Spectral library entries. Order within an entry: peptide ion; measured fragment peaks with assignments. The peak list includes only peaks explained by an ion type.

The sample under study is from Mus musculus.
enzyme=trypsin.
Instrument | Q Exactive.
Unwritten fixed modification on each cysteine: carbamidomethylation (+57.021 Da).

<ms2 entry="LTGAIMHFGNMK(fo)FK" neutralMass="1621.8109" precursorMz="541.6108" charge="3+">
<mass_to_charge>1167.548 1036.502 899.444 755.370 752.375 704.846 519.256 518.756 456.199 450.271 382.192 294.181 285.134 276.168 269.106 242.149 230.113 215.139 197.129 187.144 159.076 147.113 130.086</mass_to_charge>
<RelativeIntensity>52 100 94 26 97 22 64 63 8 15 10 46 12 11 43 12 30 26 8 63 14 12 27</RelativeIntensity>
<annotation>"y9" "y8" "y7" "y13++" "y6" "y12++" "y8++ isotope" "y8++" "internal-HFGN" "y3" "internal-IMH" "y2" "internal-HF" "y2-H2O" "internal-MH" "internal-GAI" "internal-TGA" "b2" "b2-H2O" "a2" "internal-TG" "y1" "y1-NH3"</annotation>
</ms2>
Reliability: 90%

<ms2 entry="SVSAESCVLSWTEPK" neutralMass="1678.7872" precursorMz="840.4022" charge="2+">
<mass_to_charge>1493.706 1206.588 1119.547 959.519 860.452 747.368 660.337 355.197 327.166 256.129 244.166 226.155 187.108 159.113 159.077 147.113</mass_to_charge>
<RelativeIntensity>47 98 53 27 75 95 30 25 17 49 90 19 52 100 21 11</RelativeIntensity>
<annotation>"y13" "y10" "y9" "y8" "y7" "y6" "y5" "y3-H2O" "b4-H2O" "b3-H2O" "y2" "y2-H2O" "b2" "a2" "internal-SA" "y1"</annotation>
</ms2>
Reliability: 99%

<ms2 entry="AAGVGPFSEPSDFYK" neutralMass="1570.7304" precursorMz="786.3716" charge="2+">
<mass_to_charge>1273.572 1216.550 1119.500 972.430 885.400 867.391 756.356 738.344 628.287 610.254 609.281 608.779 572.270 461.204 457.245 447.188 356.192 328.199 310.176 302.150 300.119 299.173 271.176 245.129 217.134 200.103 155.082 147.113 143.082 136.076</mass_to_charge>
<RelativeIntensity>43 36 21 43 11 5 100 5 3 3 10 10 4 3 12 10 3 4 9 5 13 3 24 3 10 31 12 3 10 3</RelativeIntensity>
<annotation>"y11" "y10" "y9" "y8" "y7" "y7-H2O" "y6" "y6-H2O" "y11-H2O++" "internal-PSDFY" "y10++ isotope" "y10++" "y4" "internal-PFSE" "y3" "internal-PSDF" "b5" "a5" "y2" "internal-GPF" "internal-PSD" "b4" "a4" "internal-PF" "internal-PF-CO" "b3" "internal-GP" "y1" "b2" "imm(Y)"</annotation>
</ms2>
Reliability: 99%